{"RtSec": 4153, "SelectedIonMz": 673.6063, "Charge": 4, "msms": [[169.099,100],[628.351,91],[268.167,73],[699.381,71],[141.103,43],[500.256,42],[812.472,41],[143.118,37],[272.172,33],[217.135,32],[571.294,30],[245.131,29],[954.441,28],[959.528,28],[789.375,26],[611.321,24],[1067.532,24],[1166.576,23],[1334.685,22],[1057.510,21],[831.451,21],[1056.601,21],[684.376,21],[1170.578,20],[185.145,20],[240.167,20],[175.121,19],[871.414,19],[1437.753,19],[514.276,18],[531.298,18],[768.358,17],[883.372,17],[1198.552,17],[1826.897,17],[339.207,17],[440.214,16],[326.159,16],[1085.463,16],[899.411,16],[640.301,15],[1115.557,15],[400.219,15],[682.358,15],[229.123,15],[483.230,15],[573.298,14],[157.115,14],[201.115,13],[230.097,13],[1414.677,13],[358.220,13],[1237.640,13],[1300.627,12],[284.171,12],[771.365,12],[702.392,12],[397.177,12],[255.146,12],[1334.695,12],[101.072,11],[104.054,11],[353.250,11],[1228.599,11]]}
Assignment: GLPAVIADQPAREEGMPFIAPNNRK, probability 0.90
Formula: C118H191N35O35S; Theoretical neutral mass: 2690.3963 Da; Precursor mass error: -0.1 ppm; Share of listed intensity explained: 35%; Bonds covered: 9 of 24; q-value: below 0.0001; Organism: Corynebacterium glutamicum
Assignments: 101.072 immonium Q; 104.054 immonium M; 143.118 a2; 240.167 a3; 268.167 b3; 339.207 b4; 514.276 y4-NH3; 531.298 y4; 611.321 y5-NH3; 628.351 y5; 640.301 int(PAREEG); 682.358 y6-NH3; 699.381 y6; 812.472 y7; 959.528 y8; 1056.601 y9; 1826.897 y16

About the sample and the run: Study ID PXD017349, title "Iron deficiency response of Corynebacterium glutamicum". The sample was obtained from Corynebacterium glutamicum ATCC 13032. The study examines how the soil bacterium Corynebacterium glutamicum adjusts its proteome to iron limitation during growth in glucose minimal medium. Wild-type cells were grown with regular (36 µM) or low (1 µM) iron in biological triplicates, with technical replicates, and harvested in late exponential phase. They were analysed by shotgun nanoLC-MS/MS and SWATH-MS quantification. Experimental condition: strain: ATCC 13032; genotype: wild type; material: cells; medium: glucose minimal medium; time: late exponential phase; treatment: regular iron; dose: 36 µM iron. The enzyme used for digestion was trypsin. Instrument for these spectra: TripleTOF 6600.